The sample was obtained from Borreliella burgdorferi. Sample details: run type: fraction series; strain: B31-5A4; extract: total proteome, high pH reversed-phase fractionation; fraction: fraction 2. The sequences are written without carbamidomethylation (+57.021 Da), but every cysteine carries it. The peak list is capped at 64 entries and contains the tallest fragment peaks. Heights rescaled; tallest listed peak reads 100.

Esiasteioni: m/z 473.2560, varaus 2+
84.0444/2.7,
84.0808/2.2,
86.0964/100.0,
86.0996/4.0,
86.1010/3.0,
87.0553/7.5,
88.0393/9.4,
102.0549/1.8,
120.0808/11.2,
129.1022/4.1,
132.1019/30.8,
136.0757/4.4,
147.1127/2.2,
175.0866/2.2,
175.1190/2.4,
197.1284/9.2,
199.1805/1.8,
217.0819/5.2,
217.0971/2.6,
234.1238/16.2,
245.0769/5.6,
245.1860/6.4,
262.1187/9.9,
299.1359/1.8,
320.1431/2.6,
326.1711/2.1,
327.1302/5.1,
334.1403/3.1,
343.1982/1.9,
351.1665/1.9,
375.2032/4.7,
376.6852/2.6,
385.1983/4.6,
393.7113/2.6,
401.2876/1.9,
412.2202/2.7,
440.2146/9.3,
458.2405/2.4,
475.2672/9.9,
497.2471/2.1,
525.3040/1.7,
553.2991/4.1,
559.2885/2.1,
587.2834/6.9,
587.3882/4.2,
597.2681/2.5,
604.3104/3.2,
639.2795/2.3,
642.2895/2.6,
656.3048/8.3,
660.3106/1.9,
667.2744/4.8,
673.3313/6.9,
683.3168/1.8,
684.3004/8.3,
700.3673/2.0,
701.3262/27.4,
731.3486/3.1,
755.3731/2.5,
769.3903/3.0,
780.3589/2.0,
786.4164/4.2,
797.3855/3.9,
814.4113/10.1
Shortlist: unassigned
Precursor neutral mass: 944.497 Da